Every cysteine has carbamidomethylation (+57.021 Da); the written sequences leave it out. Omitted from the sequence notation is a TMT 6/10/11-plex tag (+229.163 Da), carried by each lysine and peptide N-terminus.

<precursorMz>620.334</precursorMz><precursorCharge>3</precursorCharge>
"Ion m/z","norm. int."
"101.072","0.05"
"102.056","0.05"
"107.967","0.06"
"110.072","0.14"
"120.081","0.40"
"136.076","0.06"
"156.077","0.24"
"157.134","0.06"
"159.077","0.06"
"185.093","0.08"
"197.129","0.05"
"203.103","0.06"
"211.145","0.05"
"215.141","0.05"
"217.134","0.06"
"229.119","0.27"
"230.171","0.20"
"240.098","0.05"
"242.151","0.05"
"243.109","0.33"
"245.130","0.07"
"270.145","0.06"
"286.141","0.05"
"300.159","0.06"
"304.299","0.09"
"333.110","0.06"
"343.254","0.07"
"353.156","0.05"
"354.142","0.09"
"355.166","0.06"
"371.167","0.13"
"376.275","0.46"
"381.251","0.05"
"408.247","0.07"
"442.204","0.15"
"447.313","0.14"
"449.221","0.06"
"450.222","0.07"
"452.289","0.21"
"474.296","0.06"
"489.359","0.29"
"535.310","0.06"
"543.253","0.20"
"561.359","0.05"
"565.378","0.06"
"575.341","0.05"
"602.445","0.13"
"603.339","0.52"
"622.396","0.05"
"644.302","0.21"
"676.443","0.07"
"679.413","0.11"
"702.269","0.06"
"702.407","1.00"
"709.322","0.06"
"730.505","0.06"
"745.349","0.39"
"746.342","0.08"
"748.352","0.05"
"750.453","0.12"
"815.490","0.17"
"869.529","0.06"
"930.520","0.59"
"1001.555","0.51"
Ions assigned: 156.077 (y1), 243.109 (y2), 371.167 (y3), 442.204 (y4), 543.253 (y5), 644.302 (y6), 745.349 (y7), 343.254 (b1), 474.296 (b2), 603.339 (b3), 702.407 (b4), 815.490 (b5), 930.520 (b6), 1001.555 (b7), 353.156 (y3-H2O), 354.142 (y3-NH3), 575.341 (a3), 185.093 (int(TT-H2O)), 197.129 (int(IT-H2O)), 203.103 (int(TT)), 215.141 (int(IT)), 229.119 (int(EV)), 300.159 (int(IDA)), 101.072 (Q immonium), 102.056 (E immonium), 110.072 (H immonium), 230.171 (intact tag)
Potential peptides:
1. IMEVIDAITTTAQSH: very strong, 99%
PTMs: only the fixed ones; Formula: C77[13C]4H136N19[15N]O27S; Theoretical neutral mass: 1857.9709 Da; Cleavages seen: 14 of 14; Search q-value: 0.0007; From protein: ATP-dependent 6-phosphofructokinase, liver type (Pfkl, P30835); Species: Rattus norvegicus; Measured neutral mass: 1857.980 Da; Stretches of unproven order: none

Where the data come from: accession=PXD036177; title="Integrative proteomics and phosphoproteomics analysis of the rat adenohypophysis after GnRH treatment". The origin of the sample is Rattus norvegicus. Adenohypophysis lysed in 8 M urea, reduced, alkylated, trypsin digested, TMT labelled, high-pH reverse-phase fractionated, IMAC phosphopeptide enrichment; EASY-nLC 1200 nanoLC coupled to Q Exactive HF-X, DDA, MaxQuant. Sample details: material: adenohypophysis; multiplexed conditions: negative control and GnRH (gonadorelin) treated. Cleavage enzyme: trypsin. Fragmented by HCD.